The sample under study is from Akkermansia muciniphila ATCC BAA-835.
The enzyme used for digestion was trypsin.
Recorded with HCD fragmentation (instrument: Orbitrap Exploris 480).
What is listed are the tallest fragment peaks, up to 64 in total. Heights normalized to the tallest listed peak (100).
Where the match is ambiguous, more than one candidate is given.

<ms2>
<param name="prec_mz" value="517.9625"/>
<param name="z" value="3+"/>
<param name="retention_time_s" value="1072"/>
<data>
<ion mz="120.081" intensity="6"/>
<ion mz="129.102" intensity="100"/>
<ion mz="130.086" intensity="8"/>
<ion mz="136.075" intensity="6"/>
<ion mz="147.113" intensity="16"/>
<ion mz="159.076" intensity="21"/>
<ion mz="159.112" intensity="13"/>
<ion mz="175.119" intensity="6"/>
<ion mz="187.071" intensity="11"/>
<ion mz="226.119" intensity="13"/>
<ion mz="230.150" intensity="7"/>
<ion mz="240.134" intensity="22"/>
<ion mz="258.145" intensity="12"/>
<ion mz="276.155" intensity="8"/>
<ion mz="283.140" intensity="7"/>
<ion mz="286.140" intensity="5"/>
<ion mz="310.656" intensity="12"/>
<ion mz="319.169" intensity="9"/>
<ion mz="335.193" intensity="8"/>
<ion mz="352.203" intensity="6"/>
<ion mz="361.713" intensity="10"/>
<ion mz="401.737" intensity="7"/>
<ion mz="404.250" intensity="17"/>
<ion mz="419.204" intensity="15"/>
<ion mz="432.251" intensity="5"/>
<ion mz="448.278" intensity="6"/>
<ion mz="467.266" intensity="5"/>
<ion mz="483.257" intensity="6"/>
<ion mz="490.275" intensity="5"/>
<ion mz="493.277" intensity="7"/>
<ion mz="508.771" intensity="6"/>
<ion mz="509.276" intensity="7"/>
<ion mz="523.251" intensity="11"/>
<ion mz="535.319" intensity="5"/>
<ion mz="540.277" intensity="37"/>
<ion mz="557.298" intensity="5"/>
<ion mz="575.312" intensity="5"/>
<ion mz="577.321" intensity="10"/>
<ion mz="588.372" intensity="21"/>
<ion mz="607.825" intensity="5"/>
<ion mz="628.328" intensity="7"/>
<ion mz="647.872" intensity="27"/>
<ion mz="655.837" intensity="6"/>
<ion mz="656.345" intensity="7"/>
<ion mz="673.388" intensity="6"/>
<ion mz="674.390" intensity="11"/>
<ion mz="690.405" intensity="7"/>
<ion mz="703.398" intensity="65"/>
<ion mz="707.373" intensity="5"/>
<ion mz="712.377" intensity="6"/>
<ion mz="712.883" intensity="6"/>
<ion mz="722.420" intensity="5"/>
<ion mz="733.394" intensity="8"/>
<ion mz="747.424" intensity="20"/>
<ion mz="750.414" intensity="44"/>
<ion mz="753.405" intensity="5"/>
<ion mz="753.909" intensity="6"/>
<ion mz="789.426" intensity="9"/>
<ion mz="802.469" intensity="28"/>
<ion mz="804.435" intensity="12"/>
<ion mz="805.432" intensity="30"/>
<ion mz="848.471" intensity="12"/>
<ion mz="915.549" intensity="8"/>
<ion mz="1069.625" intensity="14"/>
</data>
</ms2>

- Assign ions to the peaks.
  147.113 (y1); 276.155 (y2); 404.250 (y3); 588.372 (y5); 703.398 (y6); 352.203 (y6(2+)); 802.469 (y7); 401.737 (y7(2+)); 915.549 (y8); 1069.625 (y10); 535.319 (y10(2+)); 647.872 (y12(2+)); 432.251 (y12(3+)); 258.145 (b2); 483.257 (b4); 540.277 (b5); 319.169 (b6(2+)); 750.414 (b7); 129.102 (y1-18); 130.086 (y1-17); 240.134 (b2-18); 523.251 (b5-17); 310.656 (b6-17(2+)); 733.394 (b7-17); 509.276 (b10-18(2+)); 230.150 (a2); 722.420 (a7); 226.119 (int(PQ)); 283.140 (int(PQG)); 286.140 (int(VDA)); 493.277 (int(PQGPL))

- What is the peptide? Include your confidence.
  KEPQGPLVDAIKEK
Match confidence: 0.99
Probably mixed in: DATGLEITSK (2+, m/z 517.77): 187.071 (b2); 335.193 (y3); 448.278 (y4); 577.321 (y5); 690.405 (y6); 747.424 (y7); 848.471 (y8)